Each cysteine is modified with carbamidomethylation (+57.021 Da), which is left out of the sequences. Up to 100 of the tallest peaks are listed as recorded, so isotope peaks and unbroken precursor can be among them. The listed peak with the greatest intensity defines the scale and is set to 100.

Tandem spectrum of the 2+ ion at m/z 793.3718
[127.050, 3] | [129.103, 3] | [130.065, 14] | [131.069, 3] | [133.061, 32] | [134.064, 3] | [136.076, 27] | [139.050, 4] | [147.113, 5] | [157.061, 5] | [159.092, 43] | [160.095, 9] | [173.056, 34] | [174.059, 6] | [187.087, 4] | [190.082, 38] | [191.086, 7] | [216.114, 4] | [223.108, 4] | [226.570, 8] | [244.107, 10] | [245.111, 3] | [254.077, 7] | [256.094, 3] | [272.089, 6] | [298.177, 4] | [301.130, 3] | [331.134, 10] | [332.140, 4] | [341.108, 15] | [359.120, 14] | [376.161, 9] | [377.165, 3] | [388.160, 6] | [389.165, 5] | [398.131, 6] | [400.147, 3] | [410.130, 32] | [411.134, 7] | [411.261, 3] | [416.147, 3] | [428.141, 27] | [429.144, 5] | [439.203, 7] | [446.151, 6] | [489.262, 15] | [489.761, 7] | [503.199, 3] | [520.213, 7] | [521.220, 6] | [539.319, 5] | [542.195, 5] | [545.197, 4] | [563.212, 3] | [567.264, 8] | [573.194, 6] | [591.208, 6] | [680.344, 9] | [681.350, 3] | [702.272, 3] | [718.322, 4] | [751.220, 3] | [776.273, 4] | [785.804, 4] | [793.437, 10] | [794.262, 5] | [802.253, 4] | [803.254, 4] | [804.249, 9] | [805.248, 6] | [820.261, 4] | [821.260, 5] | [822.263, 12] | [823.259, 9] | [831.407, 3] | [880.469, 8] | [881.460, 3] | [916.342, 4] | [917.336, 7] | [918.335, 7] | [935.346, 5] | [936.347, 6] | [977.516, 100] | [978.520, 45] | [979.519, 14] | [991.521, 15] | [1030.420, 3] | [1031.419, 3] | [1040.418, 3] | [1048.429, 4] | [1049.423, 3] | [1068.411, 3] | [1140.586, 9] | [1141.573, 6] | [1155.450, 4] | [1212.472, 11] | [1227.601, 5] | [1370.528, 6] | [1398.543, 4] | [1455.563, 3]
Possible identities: {"[+27.9949]-QDSSYPQNPAVSHK": 0.40}
Neutral mass: 1584.729 Da
Identified fragments: 129.10 is y1-H2O; 136.08 is immonium Y; 147.11 is y1; 157.06 is b1; 254.08 is b2-H2O; 272.09 is b2; 341.11 is b3-H2O; 359.12 is b3; 428.14 is b4-H2O; 429.14 is b4-H2O iso1; 446.15 is b4; 489.26 is y9^2+; 489.76 is y9^2+ iso1; 591.21 is b5-H2O; 880.47 is y8; 977.52 is y9; 978.52 is y9 iso1; 979.52 is y9 iso2; 1140.59 is y10

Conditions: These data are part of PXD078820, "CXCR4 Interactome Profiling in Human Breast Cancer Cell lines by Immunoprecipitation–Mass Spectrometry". This one is from Homo sapiens. CXCR4 or IgG immunoprecipitates (25 µg) reduced with TCEP, alkylated with iodoacetamide, trypsin-digested 16 h at 37 °C, C18 desalted. Conditions of this sample: material: breast cancer cells; treatment: IgG control immunoprecipitation. The digest was prepared with trypsin. Precursors were fragmented using HCD; instrument: Q Exactive HF.